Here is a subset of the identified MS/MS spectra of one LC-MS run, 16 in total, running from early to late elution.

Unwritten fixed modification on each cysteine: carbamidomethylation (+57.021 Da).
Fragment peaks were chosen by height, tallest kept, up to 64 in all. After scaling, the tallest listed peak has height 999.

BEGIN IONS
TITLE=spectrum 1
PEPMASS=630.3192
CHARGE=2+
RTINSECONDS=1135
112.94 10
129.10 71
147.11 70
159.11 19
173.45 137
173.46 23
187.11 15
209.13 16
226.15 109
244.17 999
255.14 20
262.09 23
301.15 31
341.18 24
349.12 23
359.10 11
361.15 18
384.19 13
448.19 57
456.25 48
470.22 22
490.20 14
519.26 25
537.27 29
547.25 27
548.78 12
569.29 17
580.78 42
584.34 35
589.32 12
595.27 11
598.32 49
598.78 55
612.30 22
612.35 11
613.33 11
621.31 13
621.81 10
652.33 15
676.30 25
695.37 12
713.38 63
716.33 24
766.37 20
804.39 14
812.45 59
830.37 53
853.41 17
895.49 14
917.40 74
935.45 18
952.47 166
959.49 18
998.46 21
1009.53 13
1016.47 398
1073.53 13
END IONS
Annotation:
y_1-H2O	129.10
y_1	147.11
a_2	159.11
b_2	187.11
y_2-H2O	226.15
y_2	244.17
int NM(ox)	262.09
b_3	301.15
y_3-H2O	341.18
int SNM(ox)	349.12
int NM(ox)V	361.15
b_4-CH4SO	384.19
b_4	448.19
y_4	456.25
int EKPD	470.22
int NM(ox)VE	490.20
a_5	519.26
y_9²⁺	537.27
b_5	547.25
y_10-CH4SO²⁺	548.78
y_10²⁺	580.78
y_5	584.34
precursor-CH4SO²⁺	598.32
b_6-CH4SO	612.30
precursor-H2O²⁺	621.31
precursor-NH3²⁺	621.81
b_6	676.30
y_6-H2O	695.37
y_6	713.38
b_7	804.39
y_7	812.45
y_8-CH4SO	895.49
b_9-CH4SO	952.47
y_8	959.49
b_9-H2O	998.46
y_9-CH4SO	1009.53
b_9	1016.47
y_9	1073.53
Top candidate: VSNM(ox)VEKPDPK, 99%

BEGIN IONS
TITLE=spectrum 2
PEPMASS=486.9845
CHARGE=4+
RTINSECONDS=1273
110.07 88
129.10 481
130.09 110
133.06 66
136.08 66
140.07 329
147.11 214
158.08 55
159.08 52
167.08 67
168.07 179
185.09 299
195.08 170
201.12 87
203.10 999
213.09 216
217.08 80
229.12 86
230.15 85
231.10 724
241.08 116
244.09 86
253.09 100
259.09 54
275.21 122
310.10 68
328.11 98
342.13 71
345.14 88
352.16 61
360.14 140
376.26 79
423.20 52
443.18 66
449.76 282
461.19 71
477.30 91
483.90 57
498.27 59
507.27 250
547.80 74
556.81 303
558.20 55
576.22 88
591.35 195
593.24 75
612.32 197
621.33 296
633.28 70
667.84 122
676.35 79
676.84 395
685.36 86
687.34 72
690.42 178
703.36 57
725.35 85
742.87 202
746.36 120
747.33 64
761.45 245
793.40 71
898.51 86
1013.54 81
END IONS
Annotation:
Imm-H	110.07
y_1-H2O	129.10
y_1-NH3	130.09
y_1	147.11
int EV-CO	201.12
a_2	203.10
b_2-H2O	213.09
int TD	217.08
int EV	229.12
y_4-H2O²⁺	230.15
b_2	231.10
int EE-H2O	241.08
int DQ	244.09
int DH	253.09
int EE	259.09
y_2	275.21
b_3-H2O	342.13
int TDQ	345.14
int VDH	352.16
b_3	360.14
y_3	376.26
int VDHA	423.20
b_4-H2O	443.18
y_8²⁺	449.76
b_4	461.19
y_4	477.30
y_9-H2O²⁺	498.27
y_9²⁺	507.27
y_10-H2O²⁺	547.80
y_10²⁺	556.81
b_5-H2O	558.20
b_5	576.22
y_5	591.35
y_11-H2O²⁺	612.32
y_11²⁺	621.33
y_12-H2O²⁺	676.35
y_12-NH3²⁺	676.84
y_12²⁺	685.36
y_6	690.42
y_13²⁺	742.87
y_7	761.45
y_14²⁺	793.40
y_8	898.51
y_9	1013.54
Top candidate: TEETDQEVDHAVNTTKK, 99%

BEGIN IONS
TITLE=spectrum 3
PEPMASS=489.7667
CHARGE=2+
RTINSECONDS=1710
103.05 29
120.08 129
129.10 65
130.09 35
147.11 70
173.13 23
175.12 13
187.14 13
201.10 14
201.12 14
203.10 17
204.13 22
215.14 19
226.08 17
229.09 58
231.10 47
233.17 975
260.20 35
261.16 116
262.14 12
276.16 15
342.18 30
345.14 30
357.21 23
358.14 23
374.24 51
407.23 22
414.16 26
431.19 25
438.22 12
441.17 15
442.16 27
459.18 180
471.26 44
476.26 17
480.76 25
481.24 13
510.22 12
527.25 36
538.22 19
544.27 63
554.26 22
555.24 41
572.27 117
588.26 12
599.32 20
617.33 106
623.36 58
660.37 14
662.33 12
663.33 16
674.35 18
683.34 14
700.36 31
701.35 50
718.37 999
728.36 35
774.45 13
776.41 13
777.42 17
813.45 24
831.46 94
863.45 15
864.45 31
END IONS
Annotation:
Imm-F	120.08
y_1-H2O	129.10
y_1-NH3	130.09
y_1	147.11
int IT-CO	187.14
int NN-CO	201.10
int TE-CO	203.10
int IT	215.14
int NN	229.09
int TE	231.10
a_2	233.17
y_2	260.20
b_2	261.16
int NNI	342.18
int TEN	345.14
y_3-NH3	357.21
int ENN	358.14
y_3	374.24
y_7-H2O²⁺	407.23
int TENN	459.18
y_4-NH3	471.26
precursor-H2O²⁺	480.76
b_5-NH3	588.26
y_5-H2O	599.32
y_5	617.33
y_6-H2O	700.36
y_6-NH3	701.35
y_6	718.37
y_7-H2O	813.45
y_7	831.46
Top candidate: FITENNIK, 99%

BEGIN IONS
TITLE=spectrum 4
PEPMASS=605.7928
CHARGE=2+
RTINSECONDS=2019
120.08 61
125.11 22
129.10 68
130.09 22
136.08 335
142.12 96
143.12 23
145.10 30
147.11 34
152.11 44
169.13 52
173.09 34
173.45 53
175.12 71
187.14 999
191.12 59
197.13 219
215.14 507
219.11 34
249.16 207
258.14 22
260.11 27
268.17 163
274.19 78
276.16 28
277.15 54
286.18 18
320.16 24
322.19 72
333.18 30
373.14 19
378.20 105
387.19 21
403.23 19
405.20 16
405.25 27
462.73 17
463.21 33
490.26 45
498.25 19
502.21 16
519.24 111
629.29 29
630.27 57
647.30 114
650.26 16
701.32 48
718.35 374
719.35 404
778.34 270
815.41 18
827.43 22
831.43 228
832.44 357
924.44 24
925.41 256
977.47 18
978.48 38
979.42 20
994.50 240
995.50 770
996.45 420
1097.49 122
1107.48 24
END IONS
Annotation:
Imm-F	120.08
y_1-H2O	129.10
y_1-NH3	130.09
int TA-CO	145.10
y_1	147.11
int TA	173.09
a_2	187.14
int AF-CO	191.12
b_2-H2O	197.13
b_2	215.14
int AF	219.11
y_2-H2O	258.14
int MQ	260.11
b_3-H2O	268.17
y_2	276.16
b_3	286.18
int TAF	320.16
int NEE	373.14
y_3-H2O	387.19
y_3	405.20
y_7²⁺	463.21
y_4-NH3	502.21
y_4	519.24
y_5-H2O	629.29
y_5-NH3	630.27
y_5	647.30
y_6	778.34
y_7	925.41
y_8-NH3	979.42
y_8	996.45
y_9	1097.49
Top candidate: LTAFMQNEEK, 99%
Probable second peptide in the scan: TLYINNSEVR (2+), giving y_1 175.12, y_2 274.19, b_3 378.20, y_3 403.23, y_4 490.26, y_6 718.35, y_7 831.43, y_8 994.50

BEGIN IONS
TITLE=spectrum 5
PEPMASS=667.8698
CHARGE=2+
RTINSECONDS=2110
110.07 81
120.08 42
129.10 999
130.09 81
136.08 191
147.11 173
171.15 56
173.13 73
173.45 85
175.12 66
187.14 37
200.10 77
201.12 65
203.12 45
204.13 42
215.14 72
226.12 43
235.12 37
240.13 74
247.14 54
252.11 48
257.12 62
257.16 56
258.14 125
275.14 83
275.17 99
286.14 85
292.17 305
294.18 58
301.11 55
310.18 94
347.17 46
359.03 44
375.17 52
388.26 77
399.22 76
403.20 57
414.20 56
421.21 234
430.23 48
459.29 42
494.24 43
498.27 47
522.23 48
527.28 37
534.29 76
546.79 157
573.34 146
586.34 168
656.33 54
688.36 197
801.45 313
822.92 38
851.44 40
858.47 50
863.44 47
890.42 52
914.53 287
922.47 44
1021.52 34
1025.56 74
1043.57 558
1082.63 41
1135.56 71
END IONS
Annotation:
y_1-H2O	129.10
y_1-NH3	130.09
Imm-Y	136.08
y_1	147.11
y_2-H2O	257.16
y_2-NH3	258.14
b_2-NH3	275.14
y_2	275.17
b_2	292.17
int DNA	301.11
y_3	388.26
b_3-H2O	403.20
int IDNA	414.20
b_3	421.21
y_4	459.29
b_4	534.29
y_5	573.34
y_10²⁺	586.34
y_6	688.36
y_7	801.45
y_8	914.53
y_9-H2O	1025.56
y_9	1043.57
Top candidate: YKEIIDNALQK, 99%

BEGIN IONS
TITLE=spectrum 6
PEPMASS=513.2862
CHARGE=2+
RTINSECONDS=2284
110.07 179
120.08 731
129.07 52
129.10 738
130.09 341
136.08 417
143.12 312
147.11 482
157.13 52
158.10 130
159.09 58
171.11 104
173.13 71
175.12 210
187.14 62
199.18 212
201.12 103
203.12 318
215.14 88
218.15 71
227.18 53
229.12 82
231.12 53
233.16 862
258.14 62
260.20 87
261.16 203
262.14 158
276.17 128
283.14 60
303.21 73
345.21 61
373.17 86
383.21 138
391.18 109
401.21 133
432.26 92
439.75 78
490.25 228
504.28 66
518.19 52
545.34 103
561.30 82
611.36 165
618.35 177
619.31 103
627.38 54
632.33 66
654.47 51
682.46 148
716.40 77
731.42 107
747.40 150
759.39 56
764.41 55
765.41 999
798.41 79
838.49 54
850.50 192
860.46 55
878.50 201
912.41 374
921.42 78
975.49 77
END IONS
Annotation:
Imm-F	120.08
y_1-H2O	129.10
y_1-NH3	130.09
y_1	147.11
int VE-CO	201.12
int VE	229.12
a_2	233.16
b_2	261.16
y_2	262.14
int FK	276.17
y_3-H2O	373.17
y_6²⁺	383.21
y_3	391.18
y_7²⁺	439.75
y_4	490.25
precursor-H2O²⁺	504.28
y_5	618.35
b_6-NH3	747.40
y_6	765.41
y_7	878.50
Top candidate: FIFKVEDK, 99%

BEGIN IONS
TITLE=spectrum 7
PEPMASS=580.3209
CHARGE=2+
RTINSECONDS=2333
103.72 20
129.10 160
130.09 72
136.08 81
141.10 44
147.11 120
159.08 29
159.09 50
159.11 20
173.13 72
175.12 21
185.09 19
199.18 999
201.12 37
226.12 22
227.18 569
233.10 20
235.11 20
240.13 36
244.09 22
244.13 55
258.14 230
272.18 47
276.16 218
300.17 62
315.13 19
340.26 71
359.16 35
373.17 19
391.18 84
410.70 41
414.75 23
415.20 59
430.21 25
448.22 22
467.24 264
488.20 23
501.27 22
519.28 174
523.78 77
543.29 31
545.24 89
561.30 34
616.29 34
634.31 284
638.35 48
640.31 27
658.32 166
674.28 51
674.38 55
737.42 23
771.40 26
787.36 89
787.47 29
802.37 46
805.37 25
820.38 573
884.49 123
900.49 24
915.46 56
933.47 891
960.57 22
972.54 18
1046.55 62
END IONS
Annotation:
y_1-H2O	129.10
y_1-NH3	130.09
y_1	147.11
Imm-W	159.09
a_2	199.18
b_2	227.18
int DK	244.13
y_2-H2O	258.14
int LW-CO	272.18
y_2	276.16
int LW	300.17
b_3	340.26
int DKD	359.16
y_3-H2O	373.17
y_3	391.18
y_6²⁺	410.70
int LWD	415.20
int WDK	430.21
y_7²⁺	467.24
int DKDE	488.20
y_4-H2O	501.27
y_4	519.28
y_8²⁺	523.78
int LWDK	543.29
int WDKD	545.24
y_5-H2O	616.29
y_5	634.31
y_6-H2O	802.37
y_6	820.38
b_7	884.49
y_7-H2O	915.46
y_7	933.47
y_8	1046.55
Top candidate: LILWDKDEK, 99%

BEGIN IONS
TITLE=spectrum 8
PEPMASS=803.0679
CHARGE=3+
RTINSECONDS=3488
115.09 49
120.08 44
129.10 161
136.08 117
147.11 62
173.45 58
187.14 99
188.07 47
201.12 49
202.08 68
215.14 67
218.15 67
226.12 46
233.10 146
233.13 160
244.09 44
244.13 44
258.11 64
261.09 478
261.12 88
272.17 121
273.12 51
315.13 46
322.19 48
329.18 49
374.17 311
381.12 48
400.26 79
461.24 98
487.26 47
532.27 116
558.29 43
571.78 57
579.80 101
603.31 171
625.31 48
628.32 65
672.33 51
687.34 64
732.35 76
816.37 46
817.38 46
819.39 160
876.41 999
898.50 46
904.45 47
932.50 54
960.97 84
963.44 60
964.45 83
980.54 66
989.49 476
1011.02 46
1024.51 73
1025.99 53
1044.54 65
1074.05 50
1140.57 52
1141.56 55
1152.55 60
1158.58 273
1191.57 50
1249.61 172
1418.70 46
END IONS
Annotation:
y_1-H2O	129.10
Imm-Y	136.08
y_1	147.11
y_2-NH3	201.12
int NS	202.08
y_2	218.15
a_2	233.10
int PY-CO	233.13
int NE	244.09
int DK	244.13
b_2	261.09
int PY	261.12
int ANE	315.13
y_3-H2O	329.18
b_3	374.17
y_4	461.24
b_4	487.26
y_5	532.27
b_10²⁺	579.80
y_6	603.31
y_12²⁺	625.31
b_11²⁺	628.32
y_7	732.35
y_8	819.39
y_9	876.41
y_18²⁺	960.97
y_10	989.49
b_9	1044.54
y_20²⁺	1074.05
b_10-H2O	1140.57
b_10-NH3	1141.56
y_11	1152.55
b_10	1158.58
y_12	1249.61
b_12	1418.70
Top candidate: MELLNSLDKNPYIGSEAANEAK, 99%

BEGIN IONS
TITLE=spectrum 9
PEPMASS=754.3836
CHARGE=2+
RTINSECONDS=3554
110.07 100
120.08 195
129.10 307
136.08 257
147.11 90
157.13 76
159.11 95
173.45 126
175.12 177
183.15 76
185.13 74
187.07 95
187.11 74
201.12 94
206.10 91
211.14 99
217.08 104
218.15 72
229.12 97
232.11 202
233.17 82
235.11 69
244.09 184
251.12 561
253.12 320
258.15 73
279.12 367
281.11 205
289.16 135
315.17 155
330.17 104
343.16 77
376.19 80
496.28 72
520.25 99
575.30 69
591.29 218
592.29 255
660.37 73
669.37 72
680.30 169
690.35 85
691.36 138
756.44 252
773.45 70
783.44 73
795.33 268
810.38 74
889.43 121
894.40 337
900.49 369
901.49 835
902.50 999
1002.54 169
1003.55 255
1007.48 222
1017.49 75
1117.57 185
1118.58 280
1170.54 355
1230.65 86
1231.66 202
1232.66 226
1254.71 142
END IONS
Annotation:
Imm-F	120.08
y_1	175.12
a_2	251.12
b_2	279.12
y_2	289.16
y_5	520.25
y_6	591.29
y_7	690.35
y_9	900.49
Top candidate: MFLDTPLVASSGNR, 99%

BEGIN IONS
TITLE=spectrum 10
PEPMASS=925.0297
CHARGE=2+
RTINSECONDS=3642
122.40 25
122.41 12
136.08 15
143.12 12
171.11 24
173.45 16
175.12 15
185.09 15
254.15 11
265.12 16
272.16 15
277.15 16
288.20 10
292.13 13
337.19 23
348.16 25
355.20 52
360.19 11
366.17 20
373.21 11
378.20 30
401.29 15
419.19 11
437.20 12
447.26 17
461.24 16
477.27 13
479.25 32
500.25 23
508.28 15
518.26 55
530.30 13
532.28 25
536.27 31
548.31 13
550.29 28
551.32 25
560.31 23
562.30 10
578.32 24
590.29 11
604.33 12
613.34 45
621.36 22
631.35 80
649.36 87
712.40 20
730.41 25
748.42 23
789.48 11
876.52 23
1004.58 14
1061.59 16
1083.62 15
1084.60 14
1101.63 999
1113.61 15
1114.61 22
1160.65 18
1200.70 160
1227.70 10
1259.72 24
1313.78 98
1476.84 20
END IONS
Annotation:
Imm-Y	136.08
a_2	143.12
b_2	171.11
y_1	175.12
b_3-H2O	254.15
int TY	265.12
b_3	272.16
int YL	277.15
y_2	288.20
int TTY-H2O	348.16
b_4-H2O	355.20
int TYL-H2O	360.19
int TTY	366.17
b_4	373.21
int TYL	378.20
y_3	401.29
int TYLV	477.27
int TTYL	479.25
a_5	508.28
b_5-H2O	518.26
b_5	536.27
y_10²⁺	551.32
a_6	621.36
b_6-H2O	631.35
b_6	649.36
b_7-H2O	730.41
b_7	748.42
y_7	789.48
y_8	876.52
y_9	1004.58
y_10-H2O	1083.62
y_10-NH3	1084.60
y_10	1101.63
y_11	1200.70
y_12	1313.78
y_13	1476.84
Top candidate: AVTTYLVPQSSTTVILR, 99%
Probable second peptide in the scan: SGFAGGIVVDATKVEALSK (2+), giving b_3 292.13, b_7 590.29, y_10 1061.59, y_11 1160.65, y_12 1259.72

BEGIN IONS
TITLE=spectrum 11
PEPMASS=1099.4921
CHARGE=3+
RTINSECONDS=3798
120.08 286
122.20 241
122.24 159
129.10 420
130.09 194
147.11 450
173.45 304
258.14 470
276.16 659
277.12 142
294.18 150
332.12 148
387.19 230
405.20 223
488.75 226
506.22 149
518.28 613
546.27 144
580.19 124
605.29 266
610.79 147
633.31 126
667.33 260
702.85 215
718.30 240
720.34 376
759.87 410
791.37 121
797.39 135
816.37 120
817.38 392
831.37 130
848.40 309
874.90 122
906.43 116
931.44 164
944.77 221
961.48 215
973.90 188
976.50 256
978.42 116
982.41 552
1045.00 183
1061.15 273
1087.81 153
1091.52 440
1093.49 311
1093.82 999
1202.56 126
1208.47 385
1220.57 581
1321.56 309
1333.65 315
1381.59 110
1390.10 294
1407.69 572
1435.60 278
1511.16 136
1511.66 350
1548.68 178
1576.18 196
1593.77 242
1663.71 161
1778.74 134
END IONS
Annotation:
Imm-F	120.08
y_1-H2O	129.10
y_1-NH3	130.09
y_1	147.11
y_2-H2O	258.14
y_2	276.16
b_3-H2O	332.12
y_3-H2O	387.19
y_3	405.20
y_8²⁺	488.75
y_4	518.28
y_9²⁺	546.27
b_5	580.19
y_10²⁺	610.79
y_5	633.31
y_11²⁺	667.33
y_12²⁺	702.85
b_12²⁺	718.30
y_6	720.34
y_13²⁺	759.87
y_14²⁺	817.38
y_7-NH3	831.37
y_7	848.40
y_15²⁺	874.90
y_16²⁺	931.44
b_17-NH3²⁺	973.90
y_8	976.50
b_8	978.42
b_17²⁺	982.41
y_18²⁺	1045.00
y_27³⁺	1061.15
y_9	1091.52
precursor-H2O³⁺	1093.49
precursor-NH3³⁺	1093.82
y_10-H2O	1202.56
b_10	1208.47
y_10	1220.57
b_11	1321.56
y_11	1333.65
b_24-NH3²⁺	1381.59
b_24²⁺	1390.10
b_12	1435.60
b_26²⁺	1511.16
b_26²⁺ M+1	1511.66
b_13	1548.68
b_14	1663.71
b_15	1778.74
Top candidate: DSFDDLERDDLNLDDNALEDKQSDLEEK, 99%
Probable second peptide in the scan: FETQVWPDEARPTAFEFK (2+), giving b_2 277.12, y_2 294.18, b_4 506.22, b_5 605.29, b_6 791.37, y_12 1407.69, y_13 1593.77

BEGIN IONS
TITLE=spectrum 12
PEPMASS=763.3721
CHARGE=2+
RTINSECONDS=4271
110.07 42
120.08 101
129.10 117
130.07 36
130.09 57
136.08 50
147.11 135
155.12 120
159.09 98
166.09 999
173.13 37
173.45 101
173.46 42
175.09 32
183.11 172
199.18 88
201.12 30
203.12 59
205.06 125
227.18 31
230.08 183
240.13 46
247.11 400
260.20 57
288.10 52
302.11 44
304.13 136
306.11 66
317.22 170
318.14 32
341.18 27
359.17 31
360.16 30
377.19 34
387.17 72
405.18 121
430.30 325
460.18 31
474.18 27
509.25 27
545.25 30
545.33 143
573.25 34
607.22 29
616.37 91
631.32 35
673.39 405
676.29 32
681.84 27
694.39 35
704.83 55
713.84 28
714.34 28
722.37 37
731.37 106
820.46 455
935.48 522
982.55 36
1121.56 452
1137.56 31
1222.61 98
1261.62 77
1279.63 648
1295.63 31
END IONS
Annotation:
Imm-F	120.08
y_1-H2O	129.10
y_1-NH3	130.09
y_1	147.11
Imm-W	159.09
b_2-CH4SO	183.11
int M(ox)G	205.06
b_3-CH4SO	240.13
b_2	247.11
y_2	260.20
int M(ox)GT-H2O	288.10
int WD	302.11
b_3	304.13
int M(ox)GT	306.11
y_3	317.22
b_4-CH4SO	341.18
a_4	377.19
b_4-H2O	387.17
b_4	405.18
y_4	430.30
int GTWD	460.18
y_5	545.33
b_5-H2O	573.25
y_6	616.37
y_12-H2O²⁺	631.32
y_7	673.39
y_13-CH4SO²⁺	681.84
y_13-H2O²⁺	704.83
y_13²⁺	713.84
y_13²⁺ M+1	714.34
precursor-CH4SO²⁺	731.37
y_8	820.46
y_9	935.48
y_10	1121.56
y_11	1222.61
y_12-H2O	1261.62
y_12	1279.63
Top candidate: VM(ox)GTWDFGADLGLK, 99%

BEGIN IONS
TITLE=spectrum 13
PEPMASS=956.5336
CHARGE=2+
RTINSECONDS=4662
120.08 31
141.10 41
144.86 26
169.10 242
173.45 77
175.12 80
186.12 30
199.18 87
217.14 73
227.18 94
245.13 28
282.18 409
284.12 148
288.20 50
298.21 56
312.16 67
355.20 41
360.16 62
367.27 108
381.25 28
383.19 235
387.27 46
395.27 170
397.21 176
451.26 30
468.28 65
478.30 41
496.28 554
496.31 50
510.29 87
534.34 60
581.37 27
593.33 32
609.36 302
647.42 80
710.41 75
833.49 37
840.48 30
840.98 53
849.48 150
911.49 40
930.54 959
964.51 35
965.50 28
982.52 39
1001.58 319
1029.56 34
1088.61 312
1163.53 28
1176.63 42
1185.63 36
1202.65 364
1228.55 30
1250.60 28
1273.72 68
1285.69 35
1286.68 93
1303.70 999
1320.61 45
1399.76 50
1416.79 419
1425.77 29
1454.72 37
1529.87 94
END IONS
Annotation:
Imm-F	120.08
int PA-CO	141.10
int PA	169.10
y_1	175.12
int LI-CO	199.18
int LI	227.18
int PAL	282.18
int DPA	284.12
y_2	288.20
int ALI	298.21
b_3	312.16
a_4	355.20
b_4	383.19
y_3	387.27
int PALI	395.27
int DPAL	397.21
a_5	468.28
b_5	496.28
int PALIT	496.31
y_4	534.34
a_6	581.37
b_6	609.36
y_5	647.42
b_7	710.41
y_7	833.49
y_16-H2O²⁺	840.48
y_16-NH3²⁺	840.98
y_16²⁺	849.48
b_9	911.49
y_8	930.54
b_10-H2O	964.51
b_10-NH3	965.50
b_10	982.52
y_9	1001.58
y_10	1088.61
y_11-NH3	1185.63
y_11	1202.65
y_12-H2O	1285.69
y_12-NH3	1286.68
y_12	1303.70
y_13-NH3	1399.76
y_13	1416.79
y_14	1529.87
Top candidate: VDPALITNSAPGELFVLR, 99%

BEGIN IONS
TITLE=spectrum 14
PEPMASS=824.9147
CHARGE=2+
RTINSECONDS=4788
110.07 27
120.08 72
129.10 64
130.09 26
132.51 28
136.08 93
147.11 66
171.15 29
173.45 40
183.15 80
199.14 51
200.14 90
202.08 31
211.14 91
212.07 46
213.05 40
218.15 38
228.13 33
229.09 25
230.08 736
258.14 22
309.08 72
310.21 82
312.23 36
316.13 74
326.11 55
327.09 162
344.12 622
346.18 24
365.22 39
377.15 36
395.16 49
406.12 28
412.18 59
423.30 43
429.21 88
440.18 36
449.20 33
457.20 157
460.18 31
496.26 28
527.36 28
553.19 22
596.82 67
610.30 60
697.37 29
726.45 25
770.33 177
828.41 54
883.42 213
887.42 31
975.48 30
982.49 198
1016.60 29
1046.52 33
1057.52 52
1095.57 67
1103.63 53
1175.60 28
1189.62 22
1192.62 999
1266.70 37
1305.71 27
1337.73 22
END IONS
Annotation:
Imm-F	120.08
y_1-H2O	129.10
y_1-NH3	130.09
y_1	147.11
int LP-CO	183.15
y_2-H2O	200.14
a_2	202.08
int LP	211.14
b_2-H2O	212.07
b_2-NH3	213.05
y_2	218.15
int NL	228.13
int NN	229.09
b_2	230.08
int PIV	310.21
a_3	316.13
b_3-H2O	326.11
b_3-NH3	327.09
b_3	344.12
y_3	365.22
int CNM	406.12
int LPIV	423.30
a_4	429.21
b_4-NH3	440.18
b_4	457.20
y_4	496.26
int CNMF	553.19
y_10²⁺	596.82
y_5	610.30
int PIVICN	697.37
y_6	770.33
y_7	883.42
y_8	982.49
y_9	1095.57
y_10-NH3	1175.60
y_10	1192.62
y_11	1305.71
Top candidate: DNNLPIVICNMFAK, 99%

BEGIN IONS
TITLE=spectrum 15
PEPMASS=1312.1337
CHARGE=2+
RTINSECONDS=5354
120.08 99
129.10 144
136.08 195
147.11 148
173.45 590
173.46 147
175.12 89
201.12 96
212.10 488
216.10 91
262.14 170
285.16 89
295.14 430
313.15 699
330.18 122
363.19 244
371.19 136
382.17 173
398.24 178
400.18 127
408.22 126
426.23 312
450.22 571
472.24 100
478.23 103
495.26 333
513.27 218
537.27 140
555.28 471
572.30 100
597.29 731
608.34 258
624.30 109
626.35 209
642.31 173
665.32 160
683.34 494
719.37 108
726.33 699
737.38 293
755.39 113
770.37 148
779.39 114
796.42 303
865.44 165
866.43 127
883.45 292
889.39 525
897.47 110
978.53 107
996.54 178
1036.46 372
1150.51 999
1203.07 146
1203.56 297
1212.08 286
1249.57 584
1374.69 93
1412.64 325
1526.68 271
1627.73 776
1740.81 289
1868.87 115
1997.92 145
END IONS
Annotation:
Imm-F	120.08
y_1-H2O	129.10
Imm-Y	136.08
y_1	147.11
b_2	201.12
int PN	212.10
int NT	216.10
y_2	262.14
int PNT-H2O	295.14
int PNT	313.15
y_3	363.19
int LEQ	371.19
int SPNT	400.18
int PNTL	426.23
y_4	450.22
int TLEQ	472.24
int TNYV	478.23
b_5-H2O	495.26
b_5	513.27
int PNTLE	555.28
y_5	597.29
b_6-H2O	608.34
b_6	626.35
int PNTLEQ	683.34
y_6	726.33
b_7-H2O	737.38
b_7	755.39
b_8-H2O	865.44
b_8-NH3	866.43
b_8	883.45
y_7	889.39
b_9-H2O	978.53
b_9	996.54
y_8	1036.46
y_9	1150.51
y_20-H2O²⁺	1203.07
y_20-NH3²⁺	1203.56
y_20²⁺	1212.08
y_10	1249.57
b_12	1374.69
y_11	1412.64
y_12	1526.68
y_13	1627.73
y_14	1740.81
y_15	1868.87
y_16	1997.92
Top candidate: LSPNTLEQITNYVNFYEFSTDK, 99%

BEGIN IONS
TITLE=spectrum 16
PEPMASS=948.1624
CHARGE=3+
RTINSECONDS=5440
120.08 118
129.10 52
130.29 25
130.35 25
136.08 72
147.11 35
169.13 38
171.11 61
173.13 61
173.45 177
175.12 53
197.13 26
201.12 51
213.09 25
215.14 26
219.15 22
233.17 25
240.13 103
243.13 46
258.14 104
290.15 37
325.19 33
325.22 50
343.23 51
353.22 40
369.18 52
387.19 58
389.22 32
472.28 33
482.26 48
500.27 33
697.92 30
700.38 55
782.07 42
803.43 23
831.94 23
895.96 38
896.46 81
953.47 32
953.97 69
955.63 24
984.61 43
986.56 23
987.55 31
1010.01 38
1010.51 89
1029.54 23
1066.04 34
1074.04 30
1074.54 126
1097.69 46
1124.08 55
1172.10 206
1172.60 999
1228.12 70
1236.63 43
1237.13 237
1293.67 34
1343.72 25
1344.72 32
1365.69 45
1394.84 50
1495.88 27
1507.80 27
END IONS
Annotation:
Imm-F	120.08
b_2	171.11
y_1	175.12
b_3-H2O	240.13
b_3	258.14
int PVQ	325.19
b_4-H2O	353.22
int GSIE	387.19
a_5	472.28
b_5-H2O	482.26
b_5	500.27
y_5	700.38
y_14²⁺	895.96
y_14²⁺ M+1	896.46
y_15²⁺	953.47
y_15²⁺ M+1	953.97
y_16²⁺	1010.01
y_16²⁺ M+1	1010.51
y_8	1029.54
y_17²⁺	1074.04
y_19²⁺	1172.10
y_20-NH3²⁺	1228.12
y_20²⁺	1236.63
Top candidate: LGSIEPVQIDESFREILSEPWLER, 90%

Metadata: Organisms in this study: Sulfurospirillum multivorans and Sulfurospirillum cavolei NBRC 109482. Recorded for this sample: material: cells; extract: crude extract, short SDS gel cleanup. The proteins were cleaved with trypsin. The instrument was Orbitrap Fusion, and the fragmentation method was HCD.